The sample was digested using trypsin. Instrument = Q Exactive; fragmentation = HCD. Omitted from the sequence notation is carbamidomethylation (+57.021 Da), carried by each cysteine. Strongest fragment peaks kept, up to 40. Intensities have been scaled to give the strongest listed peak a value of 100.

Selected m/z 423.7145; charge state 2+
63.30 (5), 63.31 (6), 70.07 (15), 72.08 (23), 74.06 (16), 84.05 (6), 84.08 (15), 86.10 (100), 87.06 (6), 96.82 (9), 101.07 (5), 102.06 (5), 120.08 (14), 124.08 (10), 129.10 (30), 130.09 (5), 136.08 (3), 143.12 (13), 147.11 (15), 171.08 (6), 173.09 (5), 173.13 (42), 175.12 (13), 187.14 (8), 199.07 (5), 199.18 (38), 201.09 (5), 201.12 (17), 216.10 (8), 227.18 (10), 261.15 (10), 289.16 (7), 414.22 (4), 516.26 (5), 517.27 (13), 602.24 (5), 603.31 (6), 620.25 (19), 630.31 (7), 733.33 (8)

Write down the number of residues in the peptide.
It contains 7 residues.

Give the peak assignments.
147.11  y1
261.15  y2
620.25  y5
733.33  y6
227.18  b2
129.10  y1-H2O
130.09  y1-NH3
602.24  y5-H2O
199.18  a2
84.05  imm(E-H2O)
84.08  imm(K-NH3)
86.10  imm(L/I)
87.06  imm(N)
102.06  imm(E)

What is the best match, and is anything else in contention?
LLEDDNK
Confidence in the match: high
Close rivals: none

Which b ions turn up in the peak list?
b2.

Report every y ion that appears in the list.
y1, y2, y5 and y6.

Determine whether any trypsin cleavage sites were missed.
There are none.

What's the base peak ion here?
m/z 86.10 is imm(L/I): the immonium ion of leucine or isoleucine.